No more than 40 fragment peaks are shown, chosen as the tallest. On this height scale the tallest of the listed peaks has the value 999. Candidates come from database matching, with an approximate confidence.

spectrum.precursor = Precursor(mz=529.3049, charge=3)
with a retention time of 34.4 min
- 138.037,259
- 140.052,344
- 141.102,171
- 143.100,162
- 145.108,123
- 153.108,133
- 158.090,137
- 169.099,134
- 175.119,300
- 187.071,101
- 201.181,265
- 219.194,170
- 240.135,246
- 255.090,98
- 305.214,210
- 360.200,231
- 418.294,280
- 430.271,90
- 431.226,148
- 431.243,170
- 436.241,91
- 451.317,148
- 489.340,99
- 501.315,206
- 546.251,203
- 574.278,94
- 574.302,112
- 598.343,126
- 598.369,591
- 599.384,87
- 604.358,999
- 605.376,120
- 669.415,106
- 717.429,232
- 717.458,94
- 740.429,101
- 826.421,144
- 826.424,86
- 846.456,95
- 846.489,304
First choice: [iTRAQ8plex]-LADLEAAPAALAR, probability 0.99
Elemental formula: C63[13C]7H120N19[15N]O21
Precursor mass error: -13.4 ppm
Share of listed intensity explained: 53%
Precursor neutral mass: 1584.893 Da
Residues the ladder does not order: A10-A12
Peak identities: 141.102 is int. AP-CO, 158.090 is y1-NH3, 169.099 is int. AP, 175.119 is y1, 187.071 is int. AD, 240.135 is int. AAP, 305.214 is tag ion, 418.294 is b1, 430.271 is y4, 489.340 is b2, 501.315 is y5, 598.369 is y6, 604.358 is b3, 669.415 is y7, 717.458 is b4, 740.429 is y8, 846.489 is b5

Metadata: Sample origin: Arachis hypogaea. Recorded for this sample: run type: fraction series; material: shell; extract: high-pH reversed-phase peptide fraction; itraq channels: mixed treatment conditions. The proteins underwent trypsin digestion. Instrument = TripleTOF 5600.